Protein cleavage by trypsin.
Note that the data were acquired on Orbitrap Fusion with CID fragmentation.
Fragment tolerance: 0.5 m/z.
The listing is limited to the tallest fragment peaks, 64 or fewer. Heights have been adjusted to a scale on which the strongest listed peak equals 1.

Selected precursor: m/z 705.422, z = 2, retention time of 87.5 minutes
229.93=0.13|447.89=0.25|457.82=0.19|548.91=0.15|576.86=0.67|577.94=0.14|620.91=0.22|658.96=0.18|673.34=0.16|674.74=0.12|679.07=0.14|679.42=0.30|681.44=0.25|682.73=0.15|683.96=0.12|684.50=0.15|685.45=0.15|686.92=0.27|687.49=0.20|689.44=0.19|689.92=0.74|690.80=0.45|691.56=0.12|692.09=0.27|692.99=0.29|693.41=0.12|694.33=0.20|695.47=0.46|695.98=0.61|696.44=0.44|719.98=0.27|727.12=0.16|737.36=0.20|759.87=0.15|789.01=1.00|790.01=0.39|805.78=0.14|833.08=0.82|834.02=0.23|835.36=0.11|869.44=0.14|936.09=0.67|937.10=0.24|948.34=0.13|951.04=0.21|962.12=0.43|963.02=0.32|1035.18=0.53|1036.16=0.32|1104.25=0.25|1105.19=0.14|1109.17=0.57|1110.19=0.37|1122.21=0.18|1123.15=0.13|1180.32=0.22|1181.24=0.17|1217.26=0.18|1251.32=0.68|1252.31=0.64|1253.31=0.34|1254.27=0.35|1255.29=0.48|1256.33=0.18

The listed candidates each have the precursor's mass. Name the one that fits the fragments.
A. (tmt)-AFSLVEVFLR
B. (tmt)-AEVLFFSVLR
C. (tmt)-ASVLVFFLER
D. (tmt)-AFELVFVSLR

Option D. Matched b and y ions by option: 4 for A, 5 for B, 1 for C and 12 for D.

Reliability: very strong
Fragment annotation:
| m/z | ion |
|---|---|
| 447.89 | b2 |
| 548.91 | a3 |
| 576.86 | b3 |
| 577.94 | b3 isotope |
| 620.91 | y5 |
| 689.92 | b4 |
| 695.98 | p-H2O^2+ |
| 719.98 | y6 |
| 789.01 | b5 |
| 790.01 | b5 isotope |
| 833.08 | y7 |
| 834.02 | y7 isotope |
| 936.09 | b6 |
| 937.10 | b6 isotope |
| 962.12 | y8 |
| 963.02 | y8 isotope |
| 1035.18 | b7 |
| 1036.16 | b7 isotope |
| 1104.25 | b8-H2O |
| 1105.19 | b8-H2O isotope |
| 1109.17 | y9 |
| 1110.19 | y9 isotope |
| 1122.21 | b8 |
| 1123.15 | b8 isotope |
| 1217.26 | b9-H2O |